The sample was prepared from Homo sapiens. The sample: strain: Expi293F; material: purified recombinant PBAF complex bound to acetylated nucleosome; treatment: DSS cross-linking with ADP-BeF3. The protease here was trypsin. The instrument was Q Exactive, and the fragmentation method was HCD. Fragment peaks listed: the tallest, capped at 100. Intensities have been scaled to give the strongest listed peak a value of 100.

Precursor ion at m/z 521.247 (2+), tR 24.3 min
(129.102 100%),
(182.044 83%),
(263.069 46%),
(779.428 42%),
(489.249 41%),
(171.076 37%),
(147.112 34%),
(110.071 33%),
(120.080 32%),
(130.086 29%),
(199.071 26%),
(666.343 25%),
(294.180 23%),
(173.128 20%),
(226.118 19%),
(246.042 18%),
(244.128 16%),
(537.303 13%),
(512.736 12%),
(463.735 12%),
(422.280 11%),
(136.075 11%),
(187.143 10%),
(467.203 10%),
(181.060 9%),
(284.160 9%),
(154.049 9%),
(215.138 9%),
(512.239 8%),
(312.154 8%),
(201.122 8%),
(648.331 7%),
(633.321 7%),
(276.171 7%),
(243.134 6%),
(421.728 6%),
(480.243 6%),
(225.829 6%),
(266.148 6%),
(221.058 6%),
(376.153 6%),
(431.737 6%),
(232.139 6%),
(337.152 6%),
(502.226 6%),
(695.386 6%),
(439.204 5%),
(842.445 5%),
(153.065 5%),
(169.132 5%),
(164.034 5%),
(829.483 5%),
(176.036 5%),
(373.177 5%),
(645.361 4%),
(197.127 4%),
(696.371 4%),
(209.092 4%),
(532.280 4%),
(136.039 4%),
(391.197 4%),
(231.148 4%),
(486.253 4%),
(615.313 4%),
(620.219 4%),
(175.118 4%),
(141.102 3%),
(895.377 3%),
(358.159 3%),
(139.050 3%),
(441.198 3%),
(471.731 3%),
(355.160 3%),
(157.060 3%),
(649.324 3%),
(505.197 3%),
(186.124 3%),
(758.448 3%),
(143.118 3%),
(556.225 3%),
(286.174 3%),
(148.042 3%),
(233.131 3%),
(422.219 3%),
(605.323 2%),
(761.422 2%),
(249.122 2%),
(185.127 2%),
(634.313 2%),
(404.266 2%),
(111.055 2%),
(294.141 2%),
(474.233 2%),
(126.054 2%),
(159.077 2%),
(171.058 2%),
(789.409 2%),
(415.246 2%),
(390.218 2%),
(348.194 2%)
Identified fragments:
147.112 y1 +K
294.180 y2 +F
537.303 y4 +DK
666.343 y5 +E
779.428 y6 +L
390.218 y6++
463.735 y7++ +M(+15.99)
263.069 b2 +DM(+15.99)
376.153 b3 +L
505.197 b4 +E
620.219 b5 +D
895.377 b7 +KF
129.102 y1-H2O
130.086 y1-NH3
276.171 y2-H2O
404.266 y3-H2O
648.331 y5-H2O
649.324 y5-NH3
761.422 y6-H2O
431.737 y7-CH4SO++
199.071 b2-CH4SO
312.154 b3-CH4SO
441.198 b4-CH4SO
556.225 b5-CH4SO
489.249 parent-CH4SO++
512.239 parent-H2O++
512.736 parent-NH3++
358.159 int LED
391.197 int DKF
486.253 int LEDK
120.080 immonium F
Candidate: DM(+15.99)LEDKFK
Confidence in the match: 99%
Elemental formula: C45H72N10O16S
Calculated monoisotopic mass: 1040.4848 Da
Intensity explained: 50%
Taxon: Homo sapiens
Observed mass: 1040.479 Da